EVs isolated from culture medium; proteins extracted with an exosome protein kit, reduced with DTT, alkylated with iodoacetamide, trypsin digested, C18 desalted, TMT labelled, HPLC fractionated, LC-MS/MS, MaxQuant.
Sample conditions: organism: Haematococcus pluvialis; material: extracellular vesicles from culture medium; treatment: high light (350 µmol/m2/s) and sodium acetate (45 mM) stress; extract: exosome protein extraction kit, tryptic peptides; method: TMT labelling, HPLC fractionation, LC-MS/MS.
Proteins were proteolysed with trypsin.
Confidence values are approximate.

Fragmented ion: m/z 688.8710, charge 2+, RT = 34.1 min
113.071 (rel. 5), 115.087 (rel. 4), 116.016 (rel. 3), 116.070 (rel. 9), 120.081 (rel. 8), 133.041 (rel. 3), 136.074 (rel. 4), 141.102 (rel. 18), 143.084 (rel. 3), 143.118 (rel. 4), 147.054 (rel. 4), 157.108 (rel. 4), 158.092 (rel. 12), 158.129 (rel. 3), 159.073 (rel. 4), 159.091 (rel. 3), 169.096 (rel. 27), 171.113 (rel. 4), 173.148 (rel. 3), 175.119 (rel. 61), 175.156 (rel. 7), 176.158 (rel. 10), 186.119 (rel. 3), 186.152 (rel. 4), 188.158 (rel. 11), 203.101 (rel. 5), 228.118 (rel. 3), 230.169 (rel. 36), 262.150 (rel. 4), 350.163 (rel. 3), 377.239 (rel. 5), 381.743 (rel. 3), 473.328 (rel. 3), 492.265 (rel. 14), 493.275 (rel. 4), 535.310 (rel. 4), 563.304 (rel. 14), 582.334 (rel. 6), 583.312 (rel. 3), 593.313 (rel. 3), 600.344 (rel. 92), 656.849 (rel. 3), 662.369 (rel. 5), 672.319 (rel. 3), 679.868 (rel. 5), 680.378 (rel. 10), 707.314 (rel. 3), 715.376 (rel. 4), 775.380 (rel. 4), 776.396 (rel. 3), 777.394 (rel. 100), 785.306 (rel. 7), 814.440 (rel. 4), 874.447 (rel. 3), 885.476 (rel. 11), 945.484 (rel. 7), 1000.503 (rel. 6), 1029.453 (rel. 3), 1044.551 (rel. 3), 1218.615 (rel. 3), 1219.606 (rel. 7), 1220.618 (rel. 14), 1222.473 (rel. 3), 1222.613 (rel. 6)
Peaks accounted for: 120.081 [imm. F]; 141.102 [internal PA-CO]; 143.118 [internal AV-CO]; 157.108 [y1-H2O]; 158.092 [y1-NH3]; 169.096 [internal PA]; 171.113 [internal AV]; 175.119 [y1]; 230.169 [cleaved tag]; 262.150 [y2]; 377.239 [b1]; 492.265 [b2]; 535.310 [a3]; 563.304 [b3]; 582.334 [y6-H2O]; 583.312 [y6-NH3]; 600.344 [y6]; 662.369 [b4]; 679.868 [precursor-H2O²⁺]; 715.376 [y7]; 777.394 [b5]; 814.440 [y8]; 874.447 [b6]; 885.476 [y9]; 945.484 [b7]; 1000.503 [y10]; 1044.551 [b8]
Candidate: [TMT6plex]-FDAVDPAVASR
Chance of being right: 99%
Modified residues: a TMT 6/10/11-plex tag on the N-terminus
Formula: C58[13C]4H98N15[15N]O19
Monoisotopic mass: 1375.7299 Da
Precursor mass error: -1.8 ppm
Matched intensity: 73%
Cleavages seen: 10 of 10
From protein: Aspartate aminotransferase (HaLaN_12727, A0A699Z2P5)
Protein positions: 72-82
Precursor neutral mass: 1375.727 Da
Residues the ladder does not order: none